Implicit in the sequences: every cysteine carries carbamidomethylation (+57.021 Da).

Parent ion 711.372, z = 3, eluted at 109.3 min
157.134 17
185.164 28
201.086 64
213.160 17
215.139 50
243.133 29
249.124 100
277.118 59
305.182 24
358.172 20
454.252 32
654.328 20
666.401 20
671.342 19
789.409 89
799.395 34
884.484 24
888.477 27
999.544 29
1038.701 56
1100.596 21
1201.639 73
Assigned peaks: 185.164 [internal-VL-CO]; 201.086 [internal-EA]; 213.160 [internal-VL]; 215.139 [internal-IT]; 243.133 [internal-LE]; 249.124 [a(2)]; 277.118 [b(2)]; 358.172 [b(3)-H2O]; 454.252 [y(4)]; 666.401 [y(6)]; 999.544 [y(9)]; 1100.596 [y(10)]; 1201.639 [y(11)]
ID: EFVLEEAITTDFALVHAAR
Posterior probability: 90%
Other contenders: none in contention
Formula: C97H150N24O30 | Matched intensity: 64% | Backbone bonds with an ion: 6 of 18 | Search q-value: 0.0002 | Precursor neutral mass: 2131.094 Da

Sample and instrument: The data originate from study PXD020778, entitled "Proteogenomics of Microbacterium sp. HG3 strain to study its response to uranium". The biological material was derived from Microbacterium sp. Experimental condition: strain: HG3. Digestion: trypsin. The experiment used Q Exactive HF as its mass spectrometer.